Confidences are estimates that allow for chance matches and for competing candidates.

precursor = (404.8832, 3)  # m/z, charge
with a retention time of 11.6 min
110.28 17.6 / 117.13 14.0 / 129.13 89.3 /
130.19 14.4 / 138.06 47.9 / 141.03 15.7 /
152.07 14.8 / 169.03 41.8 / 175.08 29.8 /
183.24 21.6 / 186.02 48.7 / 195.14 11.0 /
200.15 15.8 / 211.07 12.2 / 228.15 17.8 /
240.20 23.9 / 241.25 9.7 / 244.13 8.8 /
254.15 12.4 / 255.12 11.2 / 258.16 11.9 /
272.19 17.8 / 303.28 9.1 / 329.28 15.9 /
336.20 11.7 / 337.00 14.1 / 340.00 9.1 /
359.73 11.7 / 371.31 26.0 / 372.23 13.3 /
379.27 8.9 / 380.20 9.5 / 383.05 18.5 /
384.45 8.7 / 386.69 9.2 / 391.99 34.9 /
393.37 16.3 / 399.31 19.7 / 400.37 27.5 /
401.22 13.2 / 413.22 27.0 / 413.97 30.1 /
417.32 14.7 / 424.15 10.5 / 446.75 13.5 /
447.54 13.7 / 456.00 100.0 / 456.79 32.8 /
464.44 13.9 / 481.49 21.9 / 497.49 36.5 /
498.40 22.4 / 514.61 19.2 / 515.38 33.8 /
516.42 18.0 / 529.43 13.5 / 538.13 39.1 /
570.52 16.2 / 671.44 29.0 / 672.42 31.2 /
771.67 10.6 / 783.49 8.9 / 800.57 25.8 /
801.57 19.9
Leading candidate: GQVQEGVDRPK
Confidence in the match: near certain, 99%
Lower-ranked matches: none in contention
Modified residues: none
Formula: C50H85N17O18
Monoisotopic mass: 1211.6258 Da
Bond coverage: 6 of 10
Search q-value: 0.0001
Source protein: Transcription termination/antitermination protein NusG (nusG, A0A1S1P0P0)
Measured neutral mass: 1211.628 Da
Interpreted peaks:
110.28 17.6 "n/a" / 117.13 14.0 "n/a" / 129.13 89.3 "y1-H2O" /
130.19 14.4 "n/a" / 138.06 47.9 "n/a" / 141.03 15.7 "n/a" /
152.07 14.8 "n/a" / 169.03 41.8 "n/a" / 175.08 29.8 "n/a" /
183.24 21.6 "n/a" / 186.02 48.7 "b2" / 195.14 11.0 "n/a" /
200.15 15.8 "n/a" / 211.07 12.2 "n/a" / 228.15 17.8 "n/a" /
240.20 23.9 "n/a" / 241.25 9.7 "n/a" / 244.13 8.8 "y2" /
254.15 12.4 "n/a" / 255.12 11.2 "n/a" / 258.16 11.9 "n/a" /
272.19 17.8 "n/a" / 303.28 9.1 "n/a" / 329.28 15.9 "n/a" /
336.20 11.7 "y6 2+" / 337.00 14.1 "n/a" / 340.00 9.1 "n/a" /
359.73 11.7 "n/a" / 371.31 26.0 "n/a" / 372.23 13.3 "n/a" /
379.27 8.9 "n/a" / 380.20 9.5 "n/a" / 383.05 18.5 "n/a" /
384.45 8.7 "n/a" / 386.69 9.2 "n/a" / 391.99 34.9 "n/a" /
393.37 16.3 "n/a" / 399.31 19.7 "n/a" / 400.37 27.5 "y3" /
401.22 13.2 "n/a" / 413.22 27.0 "b4" / 413.97 30.1 "n/a" /
417.32 14.7 "n/a" / 424.15 10.5 "n/a" / 446.75 13.5 "n/a" /
447.54 13.7 "n/a" / 456.00 100.0 "n/a" / 456.79 32.8 "n/a" /
464.44 13.9 "n/a" / 481.49 21.9 "n/a" / 497.49 36.5 "n/a" /
498.40 22.4 "n/a" / 514.61 19.2 "y9 2+" / 515.38 33.8 "y4" /
516.42 18.0 "n/a" / 529.43 13.5 "n/a" / 538.13 39.1 "n/a" /
570.52 16.2 "n/a" / 671.44 29.0 "y6" / 672.42 31.2 "n/a" /
771.67 10.6 "n/a" / 783.49 8.9 "n/a" / 800.57 25.8 "y7" /
801.57 19.9 "n/a"

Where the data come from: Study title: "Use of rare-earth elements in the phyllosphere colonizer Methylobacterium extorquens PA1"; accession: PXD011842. Sample: Methylorubrum extorquens PA1. Digest: trypsin. MS instrument: Orbitrap Fusion | fragmentation: HCD. Fragments were measured at unit resolution, so match them within 0.5 m/z.